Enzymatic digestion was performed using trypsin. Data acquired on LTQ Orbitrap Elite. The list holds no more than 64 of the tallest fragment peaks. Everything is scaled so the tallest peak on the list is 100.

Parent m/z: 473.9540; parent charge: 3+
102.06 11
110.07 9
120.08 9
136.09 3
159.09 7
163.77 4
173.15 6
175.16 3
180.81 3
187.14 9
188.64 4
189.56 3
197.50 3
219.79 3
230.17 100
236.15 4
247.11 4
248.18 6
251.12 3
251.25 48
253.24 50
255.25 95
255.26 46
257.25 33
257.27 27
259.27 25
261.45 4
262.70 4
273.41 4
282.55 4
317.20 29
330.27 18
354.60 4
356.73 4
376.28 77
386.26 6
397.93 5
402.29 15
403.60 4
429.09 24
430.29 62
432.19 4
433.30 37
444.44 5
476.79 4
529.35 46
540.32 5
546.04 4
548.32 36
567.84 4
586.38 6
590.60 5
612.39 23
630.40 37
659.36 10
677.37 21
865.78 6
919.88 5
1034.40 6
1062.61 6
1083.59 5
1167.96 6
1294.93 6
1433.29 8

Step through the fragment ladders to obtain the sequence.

Since the precursor at m/z 473.9540 has charge 3+, its neutral mass is 1418.840 Da.

Starting from water plus a proton (19.018), the y series reads from the C-terminus:
y1 376.28: +357.26 = K(+229.16)
y2 433.30: +57.02 = G
y3 548.32: +115.02 = D
y4 677.37: +129.05 = E
Subtracting the last y ion from MH+: 742.48 = a stretch of undetermined residues

b ladder as read from the N-terminus, with a proton (1.007) as the base:
b1 317.20: +316.19 = S with the terminal +229.16
b2 430.29: +113.09 = L/I
b3 529.35: +99.06 = V
b4 630.40: +101.05 = T

Joining the ladders at b 630.40 and y 677.37: 113.08 = L/I

Matched peptide: [TMT6plex]-SIVTIEDGK[TMT6plex]. Calculated mass: 1418.839 Da. The steps do not tell L from I, so the letters chosen there are not shown by the ladders.

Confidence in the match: secure
Ion assignments: Imm-E at 102.06; y1^2 at 188.64; intact tag at 230.17; b1 at 317.20; y1 at 376.28; a2 at 402.29; b2 at 430.29; y2 at 433.30; b3 at 529.35; y3 at 548.32; b4-H2O at 612.39; b4 at 630.40; y4-H2O at 659.36; y4 at 677.37